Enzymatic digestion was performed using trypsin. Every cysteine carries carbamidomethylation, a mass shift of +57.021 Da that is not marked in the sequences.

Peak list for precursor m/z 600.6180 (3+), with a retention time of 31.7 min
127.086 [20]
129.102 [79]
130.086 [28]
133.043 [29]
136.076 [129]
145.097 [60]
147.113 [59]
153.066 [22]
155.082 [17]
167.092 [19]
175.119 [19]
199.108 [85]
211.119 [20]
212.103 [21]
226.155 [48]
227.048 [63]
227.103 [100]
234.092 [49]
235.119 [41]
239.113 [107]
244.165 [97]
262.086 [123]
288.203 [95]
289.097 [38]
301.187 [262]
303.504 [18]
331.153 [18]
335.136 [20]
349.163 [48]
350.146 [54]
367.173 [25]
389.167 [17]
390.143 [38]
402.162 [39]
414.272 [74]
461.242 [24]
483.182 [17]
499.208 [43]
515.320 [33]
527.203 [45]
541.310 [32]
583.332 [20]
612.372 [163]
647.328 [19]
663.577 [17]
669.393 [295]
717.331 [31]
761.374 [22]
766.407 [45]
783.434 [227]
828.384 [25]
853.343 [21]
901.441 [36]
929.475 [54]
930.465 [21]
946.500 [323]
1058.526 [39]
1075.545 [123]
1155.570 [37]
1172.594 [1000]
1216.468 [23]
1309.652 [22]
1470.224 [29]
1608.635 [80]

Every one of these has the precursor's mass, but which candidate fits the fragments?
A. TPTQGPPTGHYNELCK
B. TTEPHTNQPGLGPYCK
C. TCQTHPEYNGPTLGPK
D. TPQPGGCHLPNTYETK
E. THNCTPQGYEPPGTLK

Option C. A count of matched b and y ions gives 2 for A, 1 for B, 14 for C, 2 for D and 4 for E.

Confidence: 0.99
Peak labels: internal GP-CO (127.086) | y1-H2O (129.102) | y1-NH3 (130.086) | imm C(cam) (133.043) | imm Y (136.076) | y1 (147.113) | internal GP (155.082) | internal PT (199.108) | internal TH-CO (211.119) | y2-H2O (226.155) | internal PE (227.103) | a2 (234.092) | internal HP (235.119) | internal TH (239.113) | y2 (244.165) | b2 (262.086) | internal CQ (289.097) | y3 (301.187) | internal YNG (335.136) | internal QTH-H2O (349.163) | internal QTH (367.173) | b3 (390.143) | y4 (414.272) | y5 (515.320) | internal CQTH (527.203) | y6 (612.372) | y7 (669.393) | y14-NH3²⁺ (761.374) | y8-NH3 (766.407) | y8 (783.434) | y9-NH3 (929.475) | y9 (946.500) | y10 (1075.545) | y11-NH3 (1155.570) | y11 (1172.594) | y12 (1309.652)